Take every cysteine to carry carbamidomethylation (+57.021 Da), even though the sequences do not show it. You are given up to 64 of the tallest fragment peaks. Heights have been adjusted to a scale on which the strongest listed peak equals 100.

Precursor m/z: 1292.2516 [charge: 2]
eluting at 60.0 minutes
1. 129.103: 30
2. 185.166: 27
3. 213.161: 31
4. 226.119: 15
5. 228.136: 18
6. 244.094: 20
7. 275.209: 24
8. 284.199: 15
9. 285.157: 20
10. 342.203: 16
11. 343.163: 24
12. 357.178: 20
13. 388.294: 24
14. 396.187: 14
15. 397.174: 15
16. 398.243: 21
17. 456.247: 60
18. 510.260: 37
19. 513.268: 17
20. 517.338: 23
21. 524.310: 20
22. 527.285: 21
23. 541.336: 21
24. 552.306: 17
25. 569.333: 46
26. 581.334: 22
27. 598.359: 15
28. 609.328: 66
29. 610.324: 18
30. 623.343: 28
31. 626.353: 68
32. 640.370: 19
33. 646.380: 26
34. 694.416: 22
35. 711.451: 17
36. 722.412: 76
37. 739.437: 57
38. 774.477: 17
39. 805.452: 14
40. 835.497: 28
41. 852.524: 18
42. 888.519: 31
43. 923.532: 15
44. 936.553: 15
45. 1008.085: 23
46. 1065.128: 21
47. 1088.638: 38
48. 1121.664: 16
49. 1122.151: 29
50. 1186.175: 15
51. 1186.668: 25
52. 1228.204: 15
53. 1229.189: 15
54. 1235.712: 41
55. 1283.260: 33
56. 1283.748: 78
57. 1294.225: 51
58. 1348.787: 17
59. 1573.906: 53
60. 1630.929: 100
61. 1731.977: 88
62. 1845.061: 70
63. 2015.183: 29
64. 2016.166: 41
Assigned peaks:
129.103	y1-H2O
185.166	a2
213.161	b2
226.119	internal-PQ
228.136	internal-NL
244.094	internal-EN
275.209	y2
284.199	internal-LGI
285.157	internal-NLG
342.203	b3
343.163	internal-VEN
357.178	internal-ENL
388.294	y3
398.243	internal-NLGI
456.247	b4
517.338	y4
541.336	a5
552.306	b5-NH3
569.333	b5
598.359	a6
609.328	b6-NH3
626.353	b6
646.380	y5
722.412	b7-NH3
739.437	b7
774.477	y6
835.497	b8-NH3
852.524	b8
888.519	y7
936.553	b9-NH3
1008.085	y18^2+
1088.638	y9
1186.175	y21^2+
1186.668	y21^2+ M+1
1235.712	b12
1283.748	precursor-NH3^2+
1348.787	b13
1573.906	y13
1630.929	y14
1731.977	y15
1845.061	y16
2015.183	y18
First choice: IVENLGILTGPQLFSLNKEELKK
Confidence: near certain, 99%
Precursor mass error: +7.9 ppm
Matched intensity: 75%
Source protein: Epidermal growth factor receptor kinase substrate 8-like protein 2 (EPS8L2, Q9H6S3)
Residues: 646-668
Taxon: Homo sapiens
Neutral mass: 2582.489 Da
Residues the ladder does not order: I1-V2, P11-Q12, S15-L16

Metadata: organism=Homo sapiens. Enzyme used for proteolysis: trypsin. Fragment ions were generated by HCD.